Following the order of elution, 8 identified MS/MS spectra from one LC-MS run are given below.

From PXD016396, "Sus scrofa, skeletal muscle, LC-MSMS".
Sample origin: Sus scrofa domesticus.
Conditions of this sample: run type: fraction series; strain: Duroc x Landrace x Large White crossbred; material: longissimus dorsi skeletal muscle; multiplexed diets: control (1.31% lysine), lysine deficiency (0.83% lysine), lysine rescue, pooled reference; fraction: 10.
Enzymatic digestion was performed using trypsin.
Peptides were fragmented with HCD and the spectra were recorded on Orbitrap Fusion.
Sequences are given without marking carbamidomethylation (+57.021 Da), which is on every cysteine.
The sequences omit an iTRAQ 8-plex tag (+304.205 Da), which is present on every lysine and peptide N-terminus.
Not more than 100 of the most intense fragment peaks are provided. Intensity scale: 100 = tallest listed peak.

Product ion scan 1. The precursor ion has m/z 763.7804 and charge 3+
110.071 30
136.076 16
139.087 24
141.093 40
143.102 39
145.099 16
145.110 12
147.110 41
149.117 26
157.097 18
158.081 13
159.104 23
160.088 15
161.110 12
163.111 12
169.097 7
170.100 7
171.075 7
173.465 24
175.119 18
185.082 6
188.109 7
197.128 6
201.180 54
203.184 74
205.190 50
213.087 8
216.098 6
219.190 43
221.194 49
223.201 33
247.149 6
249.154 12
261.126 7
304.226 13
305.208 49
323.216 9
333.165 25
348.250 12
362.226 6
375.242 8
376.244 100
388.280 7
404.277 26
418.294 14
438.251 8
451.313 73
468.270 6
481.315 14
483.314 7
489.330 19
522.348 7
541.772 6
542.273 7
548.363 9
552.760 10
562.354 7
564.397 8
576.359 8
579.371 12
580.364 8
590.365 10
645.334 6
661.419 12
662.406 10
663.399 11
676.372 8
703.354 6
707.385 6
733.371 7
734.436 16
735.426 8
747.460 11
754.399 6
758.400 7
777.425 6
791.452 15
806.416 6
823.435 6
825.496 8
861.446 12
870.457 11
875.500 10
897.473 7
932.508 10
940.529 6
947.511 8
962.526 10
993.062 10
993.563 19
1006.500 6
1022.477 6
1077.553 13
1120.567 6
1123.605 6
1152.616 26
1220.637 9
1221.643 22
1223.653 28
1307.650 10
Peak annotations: 305.208 cleaved tag, 348.250 a1, 376.244 b1, 451.313 y1, 489.330 b2, 548.363 a3, 576.359 b3, 663.399 b4, 734.436 b5, 962.526 b7, 1077.553 b8, 1307.650 b10
Peptide call: ALSSALDDTEVKK
Est. probability: 0.99
Mods: only the fixed ones
Monoisotopic mass: 2288.3356 Da
Error: -7.1 ppm
Matched intensity: 20%

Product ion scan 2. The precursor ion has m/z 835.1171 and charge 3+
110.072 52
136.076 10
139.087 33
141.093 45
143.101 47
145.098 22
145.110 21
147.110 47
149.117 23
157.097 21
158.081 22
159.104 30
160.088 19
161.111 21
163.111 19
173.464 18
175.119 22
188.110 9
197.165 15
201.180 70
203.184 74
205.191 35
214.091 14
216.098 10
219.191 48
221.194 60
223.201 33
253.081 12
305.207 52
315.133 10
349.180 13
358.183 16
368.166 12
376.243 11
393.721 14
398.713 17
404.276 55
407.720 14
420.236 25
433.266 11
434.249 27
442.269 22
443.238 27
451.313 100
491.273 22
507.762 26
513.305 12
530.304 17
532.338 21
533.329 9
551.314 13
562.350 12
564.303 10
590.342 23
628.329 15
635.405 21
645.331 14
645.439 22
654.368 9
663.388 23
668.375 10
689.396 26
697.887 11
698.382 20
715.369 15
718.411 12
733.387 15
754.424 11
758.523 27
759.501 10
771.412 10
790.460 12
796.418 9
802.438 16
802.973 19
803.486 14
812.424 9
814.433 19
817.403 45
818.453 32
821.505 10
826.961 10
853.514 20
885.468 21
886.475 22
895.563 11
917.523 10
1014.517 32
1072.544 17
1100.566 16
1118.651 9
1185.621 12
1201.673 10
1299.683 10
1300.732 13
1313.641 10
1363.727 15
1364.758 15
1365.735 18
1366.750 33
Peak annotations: 110.072 imm. H, 175.119 y1, 349.180 b4-H2O 2+, 358.183 b4 2+, 398.713 b5-H2O 2+, 407.720 b5 2+, 442.269 b1, 443.238 b6 2+, 507.762 b7 2+, 513.305 b2, 530.304 y4, 564.303 b8 2+, 628.329 b3, 645.331 y5, 715.369 b4, 796.418 b5-H2O, 814.433 b5, 885.468 b6, 886.475 b6 isotope, 1014.517 b7, 1313.641 b10
Peptide call: HADSVAELGEKIDNLQR
Est. probability: 0.90
Mods: only the fixed ones
Monoisotopic mass: 2502.3652 Da
Error: -14.3 ppm
Matched intensity: 18%
From protein: Myosin, heavy chain 4, skeletal muscle (MYH8, A0A8D1ID36)

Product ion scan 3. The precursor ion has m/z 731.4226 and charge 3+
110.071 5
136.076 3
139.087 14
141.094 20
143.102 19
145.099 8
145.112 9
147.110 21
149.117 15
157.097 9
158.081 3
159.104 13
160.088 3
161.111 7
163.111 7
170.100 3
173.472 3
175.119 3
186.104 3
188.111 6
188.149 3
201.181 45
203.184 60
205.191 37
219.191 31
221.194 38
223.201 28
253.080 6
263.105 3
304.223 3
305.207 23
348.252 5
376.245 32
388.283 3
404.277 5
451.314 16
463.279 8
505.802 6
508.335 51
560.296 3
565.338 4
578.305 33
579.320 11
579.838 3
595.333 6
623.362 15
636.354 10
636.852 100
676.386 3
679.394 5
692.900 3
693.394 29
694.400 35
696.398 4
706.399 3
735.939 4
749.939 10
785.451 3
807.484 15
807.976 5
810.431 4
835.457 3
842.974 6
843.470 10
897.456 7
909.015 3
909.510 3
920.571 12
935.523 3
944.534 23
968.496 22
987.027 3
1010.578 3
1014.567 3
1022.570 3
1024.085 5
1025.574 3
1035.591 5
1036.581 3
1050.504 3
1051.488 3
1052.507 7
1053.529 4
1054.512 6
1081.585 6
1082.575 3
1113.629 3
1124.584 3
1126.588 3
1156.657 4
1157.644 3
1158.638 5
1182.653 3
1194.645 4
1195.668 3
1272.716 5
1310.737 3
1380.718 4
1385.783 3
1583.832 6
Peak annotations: 348.252 a1, 376.245 b1, 451.314 y1, 463.279 b2, 505.802 b4 2+, 508.335 y2, 560.296 b3-H2O, 578.305 b3, 623.362 y3, 636.852 b6 2+, 676.386 y4-H2O, 693.394 b7 2+, 694.400 y4, 749.939 b8 2+, 785.451 b9 2+, 807.484 y5, 807.976 y9 2+, 842.974 b10 2+, 843.470 b10 2+ isotope, 909.015 y11 2+, 909.510 y11 2+ isotope, 920.571 y6, 1035.591 y7, 1182.653 y8, 1272.716 b6, 1385.783 b7
Peptide call: ASDKFDIIADGK
Est. probability: 0.99
Mods: only the fixed ones
Monoisotopic mass: 2191.2617 Da
Error: -7.2 ppm
Matched intensity: 39%

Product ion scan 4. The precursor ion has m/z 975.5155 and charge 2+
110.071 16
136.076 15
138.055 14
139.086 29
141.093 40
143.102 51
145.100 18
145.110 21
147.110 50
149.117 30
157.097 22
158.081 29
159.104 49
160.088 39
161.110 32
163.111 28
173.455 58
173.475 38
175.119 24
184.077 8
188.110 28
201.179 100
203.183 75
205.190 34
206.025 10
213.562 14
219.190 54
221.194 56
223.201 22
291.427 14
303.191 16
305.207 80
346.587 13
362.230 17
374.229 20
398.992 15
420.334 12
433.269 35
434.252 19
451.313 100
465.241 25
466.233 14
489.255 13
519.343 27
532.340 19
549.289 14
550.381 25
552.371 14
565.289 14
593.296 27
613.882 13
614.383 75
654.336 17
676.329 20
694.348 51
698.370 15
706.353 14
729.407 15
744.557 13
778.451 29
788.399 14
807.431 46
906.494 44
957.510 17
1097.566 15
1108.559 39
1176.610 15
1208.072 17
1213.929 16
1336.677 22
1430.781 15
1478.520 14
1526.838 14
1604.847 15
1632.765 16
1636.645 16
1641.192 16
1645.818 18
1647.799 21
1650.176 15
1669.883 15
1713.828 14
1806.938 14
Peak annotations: 136.076 imm. Y, 451.313 y1, 465.241 b1, 593.296 b2, 614.383 y2, 676.329 b3-H2O, 694.348 b3, 729.407 y3, 807.431 b4, 906.494 b5, 957.510 y5, 1108.559 b7, 1336.677 b9
Peptide call: CQTLVSDIDYK
Est. probability: 0.99
Mods: only the fixed ones
Monoisotopic mass: 1949.0389 Da
Error: -11.5 ppm
Matched intensity: 22%

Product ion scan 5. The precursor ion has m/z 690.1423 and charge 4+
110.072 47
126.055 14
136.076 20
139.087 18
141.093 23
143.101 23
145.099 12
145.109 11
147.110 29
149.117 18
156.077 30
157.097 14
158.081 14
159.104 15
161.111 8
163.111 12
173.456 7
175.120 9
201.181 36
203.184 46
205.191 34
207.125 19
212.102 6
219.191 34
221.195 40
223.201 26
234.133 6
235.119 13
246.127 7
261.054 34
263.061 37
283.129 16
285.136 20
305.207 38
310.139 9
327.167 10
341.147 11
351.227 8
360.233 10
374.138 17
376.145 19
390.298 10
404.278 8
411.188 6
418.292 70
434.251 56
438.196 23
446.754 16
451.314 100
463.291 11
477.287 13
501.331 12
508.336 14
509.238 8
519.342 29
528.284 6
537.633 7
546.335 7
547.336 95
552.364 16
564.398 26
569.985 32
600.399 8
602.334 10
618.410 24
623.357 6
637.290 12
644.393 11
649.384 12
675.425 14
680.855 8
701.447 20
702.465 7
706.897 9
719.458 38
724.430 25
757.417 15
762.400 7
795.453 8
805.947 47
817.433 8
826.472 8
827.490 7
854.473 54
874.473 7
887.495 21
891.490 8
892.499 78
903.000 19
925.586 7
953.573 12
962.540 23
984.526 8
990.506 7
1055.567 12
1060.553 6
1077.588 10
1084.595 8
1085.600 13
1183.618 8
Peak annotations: 110.072 imm. H, 390.298 a1, 411.188 internal PPTD, 418.292 b1, 451.314 y1, 477.287 b6 2+, 501.331 b2-H2O, 519.342 b2, 537.633 y11 3+, 569.985 y12 3+, 600.399 b3-H2O, 602.334 y13 3+, 618.410 b3, 649.384 y8 2+, 701.447 b4-H2O, 706.897 y9 2+, 719.458 b4, 757.417 y10 2+, 805.947 y11 2+, 826.472 y4, 854.473 y12 2+, 903.000 y13 2+, 953.573 b6
Peptide call: LTVTPHPPPTDTTLRPMFK
Est. probability: 0.99
Mods: only the fixed ones
Monoisotopic mass: 2756.5509 Da
Error: -3.9 ppm
Matched intensity: 30%
Probable co-eluting peptide: ELPPDQAQYCIK/3 at m/z 690.71, with 547.336 b2, 564.398 y2, 644.393 b3, 724.430 y3, 887.495 y4, 984.526 b6, 1055.567 b7, 1183.618 b8

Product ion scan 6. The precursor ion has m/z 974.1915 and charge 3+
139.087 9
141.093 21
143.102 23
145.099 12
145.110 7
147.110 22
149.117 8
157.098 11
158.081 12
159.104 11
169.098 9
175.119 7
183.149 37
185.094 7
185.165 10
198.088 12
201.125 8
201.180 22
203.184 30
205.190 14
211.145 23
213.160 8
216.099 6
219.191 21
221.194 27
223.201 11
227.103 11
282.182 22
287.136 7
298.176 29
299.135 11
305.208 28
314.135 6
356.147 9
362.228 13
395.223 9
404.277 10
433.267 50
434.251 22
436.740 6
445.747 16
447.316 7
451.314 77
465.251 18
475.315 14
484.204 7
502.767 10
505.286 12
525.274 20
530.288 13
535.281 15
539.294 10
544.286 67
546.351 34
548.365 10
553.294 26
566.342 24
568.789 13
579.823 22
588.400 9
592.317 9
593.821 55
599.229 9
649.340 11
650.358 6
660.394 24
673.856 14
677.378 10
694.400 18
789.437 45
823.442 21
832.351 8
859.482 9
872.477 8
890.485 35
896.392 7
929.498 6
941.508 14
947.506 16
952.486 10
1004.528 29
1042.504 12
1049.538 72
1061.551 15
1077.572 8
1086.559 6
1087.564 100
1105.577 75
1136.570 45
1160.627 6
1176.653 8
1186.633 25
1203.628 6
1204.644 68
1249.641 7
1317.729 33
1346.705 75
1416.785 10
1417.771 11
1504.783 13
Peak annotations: 169.098 internal AP, 183.149 internal PI-CO, 185.165 internal VL-CO, 198.088 internal TGG-H2O, 201.125 internal TV, 211.145 internal PI, 213.160 internal VL, 216.099 internal TGG, 227.103 internal PE, 282.182 internal API, 298.176 internal PIS, 314.135 internal SPE, 433.267 b1, 451.314 y1, 484.204 internal PEEQ, 525.274 y6 2+, 546.351 b2, 566.342 y2, 568.789 y7 2+, 599.229 internal PEEQD, 660.394 b3, 673.856 y9 2+, 677.378 y3-NH3, 694.400 y3, 789.437 b4, 823.442 y4, 872.477 b5-H2O, 890.485 b5, 929.498 b6-H2O, 947.506 b6, 952.486 y5, 1004.528 b7, 1049.538 y6, 1087.564 b8-H2O, 1105.577 b8, 1136.570 y7, 1176.653 a9, 1186.633 b9-H2O, 1204.644 b9, 1249.641 y8, 1317.729 b10, 1346.705 y9, 1416.785 b11, 1504.783 y11
Peptide call: QLNETGGTVLVSAPISPEEQDK
Est. probability: 0.99
Mods: only the fixed ones
Monoisotopic mass: 2919.5651 Da
Error: -4.2 ppm
Matched intensity: 59%

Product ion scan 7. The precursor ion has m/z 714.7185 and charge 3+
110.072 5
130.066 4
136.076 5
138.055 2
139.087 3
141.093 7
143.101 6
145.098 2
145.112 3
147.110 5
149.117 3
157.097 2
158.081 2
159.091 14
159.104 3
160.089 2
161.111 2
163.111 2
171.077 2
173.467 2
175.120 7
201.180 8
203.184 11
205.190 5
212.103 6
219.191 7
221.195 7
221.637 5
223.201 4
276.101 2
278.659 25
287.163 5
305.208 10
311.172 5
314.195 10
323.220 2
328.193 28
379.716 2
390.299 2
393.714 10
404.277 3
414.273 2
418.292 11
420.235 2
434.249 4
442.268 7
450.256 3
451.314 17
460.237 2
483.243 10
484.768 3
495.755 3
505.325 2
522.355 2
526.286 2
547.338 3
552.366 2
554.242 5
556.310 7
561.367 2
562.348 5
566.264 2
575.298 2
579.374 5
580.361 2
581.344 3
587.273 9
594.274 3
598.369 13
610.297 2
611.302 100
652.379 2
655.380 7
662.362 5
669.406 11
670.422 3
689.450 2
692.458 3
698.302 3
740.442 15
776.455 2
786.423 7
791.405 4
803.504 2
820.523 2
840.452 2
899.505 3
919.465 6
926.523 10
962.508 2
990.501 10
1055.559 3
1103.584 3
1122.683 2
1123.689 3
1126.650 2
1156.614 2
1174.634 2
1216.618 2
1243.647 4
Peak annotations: 110.072 imm. H, 159.091 imm. W, 175.120 y1, 221.637 b1 2+, 278.659 b2 2+, 311.172 internal PNV, 328.193 b3 2+, 393.714 b4 2+, 414.273 a1, 442.268 b1, 450.256 b5 2+, 484.768 b6-H2O 2+, 556.310 b2, 581.344 y5-NH3, 598.369 y5, 652.379 y6-NH3, 655.380 b3, 669.406 y6, 740.442 y7, 786.423 b4, 899.505 b5, 919.465 b14-NH3 2+, 926.523 y8, 1055.559 y9, 1156.614 y10, 1216.618 b8, 1243.647 y11
Peptide call: HNVMISTEWAAPNVLR
Est. probability: 0.99
Mods: only the fixed ones
Monoisotopic mass: 2141.1358 Da
Error: -1.0 ppm
Matched intensity: 35%
Probable co-eluting peptide: IEDEQALAM[Oxidation]QLQK/3 at m/z 714.40, with 451.314 y1, 547.338 b2, 579.374 y2, 662.362 b3, 692.458 y3, 791.405 b4, 990.501 b6, 1103.584 b7

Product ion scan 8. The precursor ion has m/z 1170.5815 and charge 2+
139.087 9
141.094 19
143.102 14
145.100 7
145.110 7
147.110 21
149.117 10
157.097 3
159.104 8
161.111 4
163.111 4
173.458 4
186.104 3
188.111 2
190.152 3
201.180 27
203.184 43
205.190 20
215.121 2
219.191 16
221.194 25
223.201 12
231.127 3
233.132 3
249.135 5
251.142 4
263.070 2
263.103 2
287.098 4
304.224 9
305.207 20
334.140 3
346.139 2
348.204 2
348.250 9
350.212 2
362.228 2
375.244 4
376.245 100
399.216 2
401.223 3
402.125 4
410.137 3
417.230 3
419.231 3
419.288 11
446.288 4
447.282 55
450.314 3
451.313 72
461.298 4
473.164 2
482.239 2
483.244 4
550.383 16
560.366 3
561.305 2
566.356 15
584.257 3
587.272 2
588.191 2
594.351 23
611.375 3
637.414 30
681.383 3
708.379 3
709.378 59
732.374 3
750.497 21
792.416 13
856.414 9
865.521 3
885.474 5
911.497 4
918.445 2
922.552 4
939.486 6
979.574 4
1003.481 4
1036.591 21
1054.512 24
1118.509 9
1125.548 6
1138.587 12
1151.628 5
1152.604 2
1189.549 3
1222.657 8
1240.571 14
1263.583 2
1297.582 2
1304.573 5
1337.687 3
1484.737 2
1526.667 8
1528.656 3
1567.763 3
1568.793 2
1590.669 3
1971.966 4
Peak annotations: 263.070 internal DM[Oxidation], 263.103 internal FD, 287.098 internal DGGG, 334.140 internal AFD, 348.250 a1, 376.245 b1, 410.137 internal FDM[Oxidation], 419.288 a2, 447.282 b2, 451.313 y1, 550.383 y2, 566.356 a3, 594.351 b3, 637.414 y3, 681.383 a4, 709.378 b4, 750.497 y4, 792.416 b5-CH4SO, 856.414 b5, 865.521 y5, 922.552 y6, 939.486 b6-CH4SO, 979.574 y7, 1003.481 b6, 1036.591 y8, 1054.512 b7-CH4SO, 1118.509 b7, 1125.548 b8-CH4SO, 1138.587 p-CH4SO 2+, 1151.628 y9, 1189.549 b8, 1222.657 y10, 1240.571 b9-CH4SO, 1304.573 b9, 1337.687 y11, 1484.737 y12, 1526.667 b13-CH4SO, 1590.669 b13
Peptide call: AAFDM[Oxidation]FDADGGGDISVK
Est. probability: 0.99
Mods: oxidation on M5
Monoisotopic mass: 2339.1565 Da
Error: -3.4 ppm
Matched intensity: 60%